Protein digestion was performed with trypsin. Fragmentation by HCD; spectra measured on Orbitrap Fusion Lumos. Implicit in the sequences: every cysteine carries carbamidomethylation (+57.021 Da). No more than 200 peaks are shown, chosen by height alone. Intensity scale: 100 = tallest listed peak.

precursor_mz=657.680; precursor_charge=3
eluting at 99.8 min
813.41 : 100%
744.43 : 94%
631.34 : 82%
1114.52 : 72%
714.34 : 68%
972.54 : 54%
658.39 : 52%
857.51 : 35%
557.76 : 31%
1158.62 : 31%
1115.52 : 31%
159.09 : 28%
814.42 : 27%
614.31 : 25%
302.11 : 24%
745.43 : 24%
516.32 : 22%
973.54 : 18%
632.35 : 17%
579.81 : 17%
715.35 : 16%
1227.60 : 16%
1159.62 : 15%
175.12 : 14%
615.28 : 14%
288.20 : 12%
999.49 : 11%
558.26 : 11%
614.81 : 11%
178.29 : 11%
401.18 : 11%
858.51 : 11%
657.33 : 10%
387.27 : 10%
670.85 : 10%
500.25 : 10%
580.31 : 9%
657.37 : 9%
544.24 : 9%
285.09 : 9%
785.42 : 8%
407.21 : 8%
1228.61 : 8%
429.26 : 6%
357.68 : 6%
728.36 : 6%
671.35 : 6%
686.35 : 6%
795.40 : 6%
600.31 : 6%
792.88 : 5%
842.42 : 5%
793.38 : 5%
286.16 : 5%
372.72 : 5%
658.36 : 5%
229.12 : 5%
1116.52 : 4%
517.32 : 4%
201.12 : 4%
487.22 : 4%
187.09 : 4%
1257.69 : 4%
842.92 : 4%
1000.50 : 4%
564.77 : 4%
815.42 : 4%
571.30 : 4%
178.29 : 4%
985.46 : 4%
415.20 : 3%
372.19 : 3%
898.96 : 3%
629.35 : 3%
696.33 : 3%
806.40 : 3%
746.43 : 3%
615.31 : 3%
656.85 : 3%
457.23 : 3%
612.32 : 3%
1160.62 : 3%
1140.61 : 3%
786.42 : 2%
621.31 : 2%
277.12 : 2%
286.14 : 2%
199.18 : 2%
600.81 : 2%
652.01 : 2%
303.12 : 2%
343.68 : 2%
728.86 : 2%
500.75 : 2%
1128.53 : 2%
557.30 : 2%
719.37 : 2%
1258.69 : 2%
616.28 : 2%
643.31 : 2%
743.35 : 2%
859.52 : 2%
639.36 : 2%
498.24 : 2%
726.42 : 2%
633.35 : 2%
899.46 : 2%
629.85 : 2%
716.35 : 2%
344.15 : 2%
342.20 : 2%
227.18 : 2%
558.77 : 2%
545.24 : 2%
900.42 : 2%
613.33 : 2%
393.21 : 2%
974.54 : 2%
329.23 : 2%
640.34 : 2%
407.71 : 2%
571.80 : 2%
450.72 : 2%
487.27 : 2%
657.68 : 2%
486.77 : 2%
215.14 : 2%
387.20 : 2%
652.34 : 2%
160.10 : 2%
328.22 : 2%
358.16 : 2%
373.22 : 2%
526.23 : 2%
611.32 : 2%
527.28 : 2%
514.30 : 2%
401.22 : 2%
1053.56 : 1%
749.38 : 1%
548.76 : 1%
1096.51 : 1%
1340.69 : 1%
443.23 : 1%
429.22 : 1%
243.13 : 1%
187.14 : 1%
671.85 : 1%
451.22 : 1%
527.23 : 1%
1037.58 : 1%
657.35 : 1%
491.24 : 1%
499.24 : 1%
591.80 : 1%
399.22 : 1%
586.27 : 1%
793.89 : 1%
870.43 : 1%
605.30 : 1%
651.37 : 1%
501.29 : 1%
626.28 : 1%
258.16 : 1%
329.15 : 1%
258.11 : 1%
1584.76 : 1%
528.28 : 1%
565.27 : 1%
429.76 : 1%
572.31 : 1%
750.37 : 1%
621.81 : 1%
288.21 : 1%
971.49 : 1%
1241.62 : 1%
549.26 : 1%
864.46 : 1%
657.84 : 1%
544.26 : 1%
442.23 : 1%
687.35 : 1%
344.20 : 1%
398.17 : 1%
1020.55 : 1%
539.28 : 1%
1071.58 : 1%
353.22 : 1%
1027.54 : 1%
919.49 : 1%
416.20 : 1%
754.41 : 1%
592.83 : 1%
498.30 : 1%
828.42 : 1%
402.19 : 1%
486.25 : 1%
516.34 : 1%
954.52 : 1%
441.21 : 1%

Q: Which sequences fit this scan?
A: EREEAVVWDILDEVIR (prob. 99%)

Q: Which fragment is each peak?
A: 159.09 = imm. W; 160.10 = imm. W isotope; 175.12 = y1; 199.18 = internal IL-CO; 201.12 = internal DI-CO; 227.18 = internal IL; 229.12 = internal DI; 286.16 = b2; 288.20 = y2; 302.11 = internal WD; 303.12 = internal WD isotope; 342.20 = internal DIL; 344.15 = internal DEV; 357.68 = b6++; 358.16 = internal LDE; 372.72 = y6++; 373.22 = y6++ isotope; 387.20 = a3; 387.27 = y3; 398.17 = b3-NH3; 399.22 = internal EAVV; 401.18 = internal VWD; 402.19 = internal VWD isotope; 407.21 = b7++; 407.71 = b7++ isotope; 415.20 = b3; 416.20 = b3 isotope; 429.26 = y7++; 429.76 = y7++ isotope; 457.23 = internal DILD; 486.77 = y8++; 487.27 = y8++ isotope; 491.24 = b8-H2O++; 498.30 = y4-H2O; 500.25 = b8++; 500.75 = b8++ isotope; 516.32 = y4; 517.32 = y4 isotope; 526.23 = b4-H2O; 528.28 = internal WDIL; 544.24 = b4; 545.24 = b4 isotope; 548.76 = b9-H2O++; 549.26 = b9-H2O++ isotope; 557.76 = b9++; 558.26 = b9++ isotope; 558.77 = b9++ 2nd isotope; 571.30 = y9-NH3++; 571.80 = y9-NH3++ isotope; 579.81 = y9++; 580.31 = y9++ isotope; 605.30 = b10-H2O++; 614.31 = b10++; 614.81 = b10++ isotope; 615.28 = b5; 615.31 = b10++ 2nd isotope; 616.28 = b5 isotope; 629.35 = y10++; 629.85 = y10++ isotope; 631.34 = y5; 632.35 = y5 isotope; 633.35 = y5 2nd isotope; 652.01 = prec-NH3+++; 652.34 = prec-NH3+++ isotope; 657.68 = prec+++; 670.85 = b11++; 671.35 = b11++ isotope; 671.85 = b11++ 2nd isotope; 686.35 = a6; 687.35 = a6 isotope; 696.33 = b6-H2O; 714.34 = b6; 715.35 = b6 isotope; 716.35 = b6 2nd isotope; 726.42 = y6-H2O; 728.36 = b12++; 728.86 = b12++ isotope; 744.43 = y6; 745.43 = y6 isotope; 746.43 = y6 2nd isotope; 785.42 = a7; 786.42 = a7 isotope; 792.88 = b13++; 793.38 = b13++ isotope; 793.89 = b13++ 2nd isotope; 795.40 = b7-H2O; 813.41 = b7; 814.42 = b7 isotope; 815.42 = b7 2nd isotope; 842.42 = b14++; 842.92 = b14++ isotope; 857.51 = y7; 858.51 = y7 isotope; 859.52 = y7 2nd isotope; 898.96 = b15++; 899.46 = b15++ isotope; 954.52 = y8-H2O; 971.49 = a8; 972.54 = y8; 973.54 = y8 isotope; 974.54 = y8 2nd isotope; 999.49 = b8; 1000.50 = b8 isotope; 1096.51 = b9-H2O; 1114.52 = b9; 1115.52 = b9 isotope; 1116.52 = b9 2nd isotope; 1140.61 = y9-H2O; 1158.62 = y9; 1159.62 = y9 isotope; 1160.62 = y9 2nd isotope; 1227.60 = b10; 1228.61 = b10 isotope; 1257.69 = y10; 1258.69 = y10 isotope; 1340.69 = b11; 1584.76 = b13

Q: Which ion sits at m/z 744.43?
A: m/z 744.43 is assigned as y6, that is, the last 6 residues (LDEVIR), charge 1+.

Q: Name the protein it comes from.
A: DNA-directed RNA polymerase subunit beta' (rpoC, P0A8T8), residues 402 to 417.

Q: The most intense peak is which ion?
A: At m/z 813.41 the ion is b7, which denotes the first 7 residues (EREEAVV), charge 1+.

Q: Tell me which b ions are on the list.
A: b2, b3, b4, b5, b6, b7, b8, b9, b10, b11, b12, b13, b14 and b15.